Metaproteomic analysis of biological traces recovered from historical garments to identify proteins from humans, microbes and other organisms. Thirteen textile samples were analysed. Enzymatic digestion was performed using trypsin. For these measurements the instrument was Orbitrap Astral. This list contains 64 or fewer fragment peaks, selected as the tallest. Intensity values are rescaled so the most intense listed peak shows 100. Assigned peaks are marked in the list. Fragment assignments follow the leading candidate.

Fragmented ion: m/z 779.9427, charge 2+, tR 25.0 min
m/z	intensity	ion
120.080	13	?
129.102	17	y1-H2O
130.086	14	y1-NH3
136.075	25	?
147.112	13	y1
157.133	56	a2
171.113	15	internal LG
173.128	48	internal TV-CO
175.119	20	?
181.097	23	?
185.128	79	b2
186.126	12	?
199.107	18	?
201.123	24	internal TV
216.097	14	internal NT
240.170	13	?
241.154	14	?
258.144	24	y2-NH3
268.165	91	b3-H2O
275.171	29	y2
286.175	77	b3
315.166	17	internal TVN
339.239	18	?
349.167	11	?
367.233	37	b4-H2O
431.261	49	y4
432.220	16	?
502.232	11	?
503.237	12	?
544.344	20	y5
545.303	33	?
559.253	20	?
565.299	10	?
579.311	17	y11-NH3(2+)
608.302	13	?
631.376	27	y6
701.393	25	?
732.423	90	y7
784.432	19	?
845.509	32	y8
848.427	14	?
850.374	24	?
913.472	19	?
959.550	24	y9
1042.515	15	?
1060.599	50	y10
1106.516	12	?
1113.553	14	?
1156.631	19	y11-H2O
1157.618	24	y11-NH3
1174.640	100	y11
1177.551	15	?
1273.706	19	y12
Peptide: ALTVNTNITSLGVQK (0.99)
Formula: C67H119N19O23
Precursor mass error: -1.1 ppm
Share of listed intensity explained: 70%
Backbone bonds with an ion: 12 of 14
Observed mass: 1557.871 Da
Probable second peptide in the scan: M(+15.99)PSAVGYQPTLAEEM(+15.99)GVLQER (3+, m/z 780.04): 175.119 is y1, 432.220 is y3, 502.232 is b5, 545.303 is y4, 559.253 is b6, 701.393 is y6, 848.427 is y7, 850.374 is b8, 1106.516 is y9, 1177.551 is y10